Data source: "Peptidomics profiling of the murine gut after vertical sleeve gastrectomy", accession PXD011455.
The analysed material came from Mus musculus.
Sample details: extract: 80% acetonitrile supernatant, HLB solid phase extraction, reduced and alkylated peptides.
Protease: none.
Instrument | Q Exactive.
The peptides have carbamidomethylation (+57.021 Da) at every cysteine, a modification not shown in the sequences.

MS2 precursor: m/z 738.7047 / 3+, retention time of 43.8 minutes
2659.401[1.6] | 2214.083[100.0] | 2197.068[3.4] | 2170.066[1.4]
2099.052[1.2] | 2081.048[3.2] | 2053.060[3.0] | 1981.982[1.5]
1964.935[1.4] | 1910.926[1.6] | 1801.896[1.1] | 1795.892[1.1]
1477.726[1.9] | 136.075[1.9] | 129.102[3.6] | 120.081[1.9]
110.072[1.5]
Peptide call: FRDMVTRCNNVGVRIYVD
Probability correct: 60%
Precursor neutral mass: 2213.092 Da
What each peak is: y15 = 1795.892; y16 = 1910.926; b16 = 1981.982; b17 = 2081.048; b15-NH3 = 1801.896; b16-NH3 = 1964.935; a17 = 2053.060; precursor = 2214.083; imm. F = 120.081; imm. Y = 136.075